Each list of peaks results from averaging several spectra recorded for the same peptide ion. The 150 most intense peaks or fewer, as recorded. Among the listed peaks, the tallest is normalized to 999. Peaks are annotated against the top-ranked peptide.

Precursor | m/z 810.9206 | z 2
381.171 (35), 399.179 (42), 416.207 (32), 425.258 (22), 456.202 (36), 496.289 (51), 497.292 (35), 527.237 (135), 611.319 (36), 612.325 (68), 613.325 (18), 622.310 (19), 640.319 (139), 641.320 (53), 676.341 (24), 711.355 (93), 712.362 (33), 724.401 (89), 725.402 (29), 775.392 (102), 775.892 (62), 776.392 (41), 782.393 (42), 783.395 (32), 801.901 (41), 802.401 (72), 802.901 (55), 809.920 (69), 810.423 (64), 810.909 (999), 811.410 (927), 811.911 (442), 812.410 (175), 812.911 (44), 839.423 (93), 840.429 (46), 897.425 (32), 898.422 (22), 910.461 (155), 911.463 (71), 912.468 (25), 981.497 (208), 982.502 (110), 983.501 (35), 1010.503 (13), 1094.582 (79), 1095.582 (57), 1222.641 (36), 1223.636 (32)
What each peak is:
y3 +HIR 425.258
y4 +A 496.289
y5 +D 611.319
y6 +L 724.401
y7 +D 839.423
y8 +A 910.461
y9 +A 981.497
y10 +L 1094.582
y11 +Q 1222.641
y12^2 +E 676.341
y14^2 +PT 775.392
b4 399.179
b5 +Q 527.237
b6 +L 640.319
b7 +A 711.355
b8 +A 782.393
b9 +D 897.425
b10 +L 1010.503
b4-H2O 381.171
b6-H2O 622.310
a6 612.325
a10 982.502
precursor-H2O^2 801.901
precursor-NH3^2 802.401
precursor^2 810.909
int PTEQ 456.202
y4 13C 497.292
a6 13C 613.325
b6 13C 641.320
b7 13C 712.362
y6 13C 725.402
y14^2 13C 775.892
y14^2 13C2 776.392
b8 13C 783.395
precursor-NH3^2 13C 802.901
precursor^2 13C 811.410
precursor^2 13C2 811.911
precursor^2 13C3 812.410
y7 13C 840.429
b9 13C 898.422
y8 13C 911.463
y8 13C2 912.468
a10 13C 983.501
y10 13C 1095.582
y11 13C 1223.636
ID: APTEQLAADLDAHIR (confidence 99%)
PTMs: none; Chemical formula: C69H113N21O24; Theoretical neutral mass: 1619.8267 Da; Cleavages seen: 11 of 14; Residues the ladder does not order: P2-T3, H13-R15

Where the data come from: Derived from Zea mays. Precursors were fragmented using CID.